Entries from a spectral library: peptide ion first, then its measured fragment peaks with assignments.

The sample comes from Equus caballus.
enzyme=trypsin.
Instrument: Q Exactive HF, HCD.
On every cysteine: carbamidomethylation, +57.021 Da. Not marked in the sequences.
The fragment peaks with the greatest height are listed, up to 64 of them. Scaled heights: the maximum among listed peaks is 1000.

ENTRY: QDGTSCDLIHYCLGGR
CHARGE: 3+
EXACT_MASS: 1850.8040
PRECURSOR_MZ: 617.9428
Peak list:
1204.5978   86
1028.4989   139
989.4979   245
976.4840   189 = y8+i
975.4884   172 = y8
972.4099   117 = b9-18
953.4827   183
946.4310   168
945.4266   116
863.3983   803
862.8664   95
862.3989   659 = y7
860.3524   138
859.3203   119 = b8-18
828.4428   204
806.3958   171
805.8688   223
805.3633   177
780.9058   91
747.2299   102 = b7-17
746.2400   152 = b7-18
726.3370   1000
725.3367   703 = y6
705.3679   253
682.8182   316
681.3728   633
612.6059   641
612.2639   471 = parent-17^3
602.8037   184
602.3060   116 = y10^2
592.8191   140
584.3182   195
562.2756   327 = y5
488.7455   82
476.1801   82 = int(SCDL)
454.1536   97
442.7086   160
437.2502   107
432.2047   380 = y7^2+i
431.7026   342 = y7^2
402.2441   110 = y4
389.1466   107 = int(CDL)
385.1311   143 = b4-17
367.1248   115
363.0967   184 = int(SCD)
341.1894   339
339.1285   160
295.1104   102
289.1621   131 = y3
276.0661   87
272.1710   136
257.1609   89
247.1448   131
244.0930   116 = b2
228.1756   201
228.0970   86
227.0658   215 = b2-17
226.0818   91 = b2-18
219.1494   431
217.1338   81
214.0864   197
198.0873   109
181.0608   110
175.1190   138 = y1
$$$$
Probability: 99%

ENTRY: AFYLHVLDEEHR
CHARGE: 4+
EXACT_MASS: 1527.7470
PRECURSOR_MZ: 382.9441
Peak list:
1034.5012   17 = y8
897.4402   171 = y7
798.3723   242 = y6
741.3987   22
723.3343   14
685.2896   159 = y5
668.3750   110
667.2825   15 = y5-18
655.8253   39 = y10^2
627.2506   22
599.2562   16
597.3347   477
580.3121   21
579.3257   33
578.3281   16
574.2976   56 = y9^2
570.2617   95 = y4
561.2818   18 = int(FYLH)
552.2497   39 = y4-18
517.7539   235 = y8^2
513.2798   28 = int(YLHV)
508.7495   22 = y8-18^2
500.2824   276
486.5773   13 = y11^3
465.2454   38 = int(HVLD)
449.2250   37 = y7^2
441.2209   69 = y3
437.5531   53 = y10^3
431.8799   15
423.2187   31
414.2139   121 = int(YLH)
403.2300   23
399.6894   33 = y6^2
396.2010   15
350.2189   56 = int(LHV)
345.5054   126 = y8^3
343.1469   19 = y5^2
339.5007   19
332.2089   15
312.1778   152 = y2
311.1376   31
299.1709   1000
285.6351   18 = y4^2
283.1440   112
276.6294   66 = y4-18^2
252.1496   17
251.1495   121
250.6442   59
249.1596   107
237.1345   99
234.1228   26
228.1845   23
228.1526   24
223.1555   30
221.1124   16 = y3^2
219.1122   32 = b2
212.1081   51 = y3-18^2
209.1397   117
191.1176   222 = a2
185.1650   29
175.1188   162 = y1
169.0970   184
166.0608   31
156.5923   48 = y2^2
$$$$
Probability: 99%

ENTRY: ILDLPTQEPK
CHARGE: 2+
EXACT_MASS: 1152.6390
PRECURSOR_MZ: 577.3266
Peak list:
1042.5663   302
1041.5695   70
960.5109   42
929.4828   1000
928.4808   441
927.4758   78 = y8
911.4675   61
877.3882   52
873.4849   24
814.4570   285
813.4512   184
812.4539   60 = y7
765.3353   26
764.3215   52
716.4074   105
701.3713   872
700.3694   851
699.3666   391 = y6
686.3256   70
685.3195   64
684.3330   36
682.3541   72
681.3549   34 = y6-18
613.2913   41
604.3173   61
603.3160   51
602.3148   27 = y5
570.2964   52
569.2859   40
521.2686   25
502.2654   42
501.2677   36 = y4
484.2456   27 = y4-17
460.2113   25
457.2114   288
456.2089   280 = int(PTQE)
451.2039   24
428.2159   38
427.2917   38
373.2086   43 = y3
355.1975   80 = y3-18
350.6880   59
350.1870   24 = y6^2
342.2021   658 = b3
327.1665   84 = int(PTQ)
309.1547   63 = int(PTQ-18)
279.1448   148
258.1085   43
251.1491   47
244.1656   201 = y2
237.1234   30
229.1184   76
228.1760   220
227.1754   358 = b2
226.1555   37 = y2-18
214.1192   27
201.1234   83
199.1803   923 = a2
199.1076   27
186.1223   50
173.1285   45
166.0610   235
147.1130   29 = y1
129.1023   24 = y1-18
$$$$
Probability: 99%